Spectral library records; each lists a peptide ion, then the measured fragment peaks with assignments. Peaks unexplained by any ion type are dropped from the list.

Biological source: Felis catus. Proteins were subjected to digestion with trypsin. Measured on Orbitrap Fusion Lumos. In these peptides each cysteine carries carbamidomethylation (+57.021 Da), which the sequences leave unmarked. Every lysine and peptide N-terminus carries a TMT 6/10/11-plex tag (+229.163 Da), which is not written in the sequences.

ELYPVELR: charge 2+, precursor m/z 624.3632
[
635.357	100.0 = b3
230.169	88.0 = tag ion
288.202	76.7 = y2
960.517	51.2 = b6
175.118	49.8 = y1
472.295	45.1 = b2
359.211	37.4 = b1
889.508	27.5 = y7
831.476	26.0 = b5
613.361	23.5 = y5
136.075	20.3 = imm(Y)
776.426	13.9 = y6
158.092	13.1 = y1-NH3
607.366	11.1 = a3
596.335	10.5 = y5-NH3
271.176	9.9 = y2-NH3
803.483	9.4 = a5
932.528	8.2 = a6
326.170	8.0 = PVE internal
102.055	8.0 = imm(E)
444.301	7.2 = a2
400.218	7.1 = y3-NH3
331.218	7.0 = a1
]
Match probability: 0.99

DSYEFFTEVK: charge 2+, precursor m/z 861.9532
[
724.333	100.0 = b4
230.170	94.1 = tag ion
376.275	71.6 = y1
871.401	63.8 = b5
345.196	51.0 = b1
1248.558	43.0 = b8
1018.469	40.8 = b6
999.568	40.4 = y6
705.433	39.6 = y4
475.343	38.0 = y2
852.500	37.4 = y5
432.229	35.8 = b2
852.946	35.3 = precursor-H2O²⁺
567.296	28.8 = a3
1347.624	28.0 = b9
696.339	26.3 = a4
595.291	25.8 = b3
604.385	25.3 = y3
1119.518	22.3 = b7
1378.702	18.1 = y9
843.405	17.9 = a5
1128.609	16.4 = y7
1101.503	14.5 = b7-H2O
1230.549	14.2 = b8-H2O
404.233	13.1 = a2
1291.671	13.1 = y8
990.473	12.3 = a6
136.075	12.3 = imm(Y)
120.080	10.5 = imm(F)
1220.569	7.7 = a8
577.279	4.6 = b3-H2O
]
Match probability: 0.99

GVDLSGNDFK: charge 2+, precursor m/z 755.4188
[
501.286	100.0 = b3
230.169	84.3 = tag ion
523.343	82.0 = y2
987.491	74.7 = b8
1009.548	44.7 = y7
376.275	34.9 = y1
896.465	31.7 = y6
746.412	23.9 = precursor-H2O²⁺
809.432	22.7 = y5
1124.575	18.4 = y8
614.368	16.5 = b4
386.260	16.0 = b2
358.264	15.8 = a2
1134.560	15.4 = b9
287.191	13.6 = b1
120.080	13.4 = imm(F)
701.400	13.2 = b5
872.463	8.3 = b7
1106.574	6.3 = y8-H2O
]
Match probability: 0.99

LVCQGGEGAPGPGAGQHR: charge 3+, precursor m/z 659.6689
[
876.441	100.0 = y9
1030.516	50.3 = b8
779.389	38.4 = y8
442.322	31.6 = b2
230.169	31.2 = tag ion
361.688	30.2 = y7²⁺
438.725	28.2 = y9²⁺
602.351	27.2 = b3
110.071	24.0 = imm(H)
844.453	22.3 = b6
787.433	21.8 = b5
175.118	21.7 = y1
1101.555	21.2 = b9
722.370	20.8 = y7
625.316	19.3 = y6
1073.560	19.3 = a9
730.410	18.2 = b4
244.092	17.8 = GGE internal
390.198	13.6 = y8²⁺
973.498	11.4 = b7
187.071	11.3 = GE internal
1004.493	11.1 = y11
343.255	11.0 = b1
568.297	8.6 = y5
102.055	7.6 = imm(E)
155.081	7.1 = PG internal
]
Match probability: 0.99

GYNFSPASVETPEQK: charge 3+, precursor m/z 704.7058
[
798.395	100.0 = b5
730.427	99.5 = y4
504.333	35.2 = y2
711.364	33.6 = b4
365.717	30.5 = y4²⁺
1035.505	30.2 = b8-H2O
238.118	29.7 = SPA-H2O internal
376.275	27.6 = y1
831.474	26.9 = y5
564.296	24.7 = b3
1053.515	21.8 = b8
633.375	20.3 = y3
960.516	19.0 = y6
780.385	18.2 = b5-H2O
966.484	17.6 = b7
230.169	17.3 = tag ion
683.369	11.7 = a4
770.401	11.6 = a5
942.504	9.6 = y6-H2O
256.128	9.6 = SPA internal
1281.625	8.9 = b10
227.102	8.7 = PE internal
199.107	7.5 = TP internal
416.241	7.4 = y5²⁺
120.080	7.1 = imm(F)
169.096	6.8 = PA internal
1152.585	6.7 = b9
938.490	6.4 = a7
487.306	6.1 = y2-NH3
615.363	5.3 = y3-H2O
187.107	5.1 = SV internal
450.254	4.9 = b2
141.102	4.8 = PA-CO internal
1025.524	4.6 = a8
159.112	4.6 = SV-CO internal
355.160	4.3 = PEQ internal
1382.668	3.9 = b11
229.117	3.6 = VE internal
484.240	3.5 = PASVE internal
813.464	2.9 = y5-H2O
1134.573	2.9 = b9-H2O
713.400	2.7 = y4-NH3
616.353	2.6 = y3-NH3
1059.588	2.5 = y7
]
Match probability: 0.99